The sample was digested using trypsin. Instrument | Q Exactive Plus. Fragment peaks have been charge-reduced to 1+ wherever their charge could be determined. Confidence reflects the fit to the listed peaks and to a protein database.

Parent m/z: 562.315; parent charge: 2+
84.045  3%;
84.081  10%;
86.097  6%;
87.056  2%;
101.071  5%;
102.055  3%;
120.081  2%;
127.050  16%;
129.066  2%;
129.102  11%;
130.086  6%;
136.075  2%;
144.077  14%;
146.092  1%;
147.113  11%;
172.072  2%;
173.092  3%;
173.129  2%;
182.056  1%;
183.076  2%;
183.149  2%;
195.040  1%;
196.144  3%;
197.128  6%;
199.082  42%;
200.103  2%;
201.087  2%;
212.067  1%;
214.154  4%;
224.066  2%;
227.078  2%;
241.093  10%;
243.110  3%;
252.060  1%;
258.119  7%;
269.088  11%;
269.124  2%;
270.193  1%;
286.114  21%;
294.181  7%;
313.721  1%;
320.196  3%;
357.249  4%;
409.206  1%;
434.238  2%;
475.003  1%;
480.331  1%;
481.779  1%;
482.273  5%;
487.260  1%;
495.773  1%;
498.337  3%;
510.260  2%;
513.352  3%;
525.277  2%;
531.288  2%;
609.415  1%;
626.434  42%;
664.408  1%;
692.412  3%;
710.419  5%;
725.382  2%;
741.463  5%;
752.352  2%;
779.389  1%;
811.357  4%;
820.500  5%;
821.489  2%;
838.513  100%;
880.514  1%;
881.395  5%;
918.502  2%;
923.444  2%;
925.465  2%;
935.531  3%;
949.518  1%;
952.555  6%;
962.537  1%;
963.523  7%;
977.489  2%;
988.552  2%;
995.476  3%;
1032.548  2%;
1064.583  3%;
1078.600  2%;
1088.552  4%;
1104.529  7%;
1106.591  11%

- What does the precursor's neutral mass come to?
  1122.615 Da [(m/z − 1.00728) × 2].

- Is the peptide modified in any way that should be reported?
  Yes. What should be reported: carbamidomethylation on the N-terminus.

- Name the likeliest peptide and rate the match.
  [Carbamidomethyl]-NNPDLRPIK
Estimated confidence: 85%
Close rivals: none of these [15%]

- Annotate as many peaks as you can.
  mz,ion
147.113,y1
357.249,y3
513.352,y4
626.434,y5
313.721,y5^2
741.463,y6
838.513,y7
952.555,y8
172.072,b1
286.114,b2
129.102,y1-H2O
130.086,y1-NH3
820.500,y7-H2O
821.489,y7-NH3
935.531,y8-NH3
269.088,b2-NH3
144.077,a1
258.119,a2
270.193,LR internal
480.331,LRPI internal
482.273,PDLR internal
692.412,PDLRPI internal
84.081,K-NH3 immonium
86.097,L/I immonium
87.056,N immonium

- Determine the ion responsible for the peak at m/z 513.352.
  That's y4 at m/z 513.352, in other words the last 4 residues (RPIK), charge 1+.

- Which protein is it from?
  SusC-like TonB-dependent receptor (Fjoh_0403, A5FMY7), residues 733 to 741.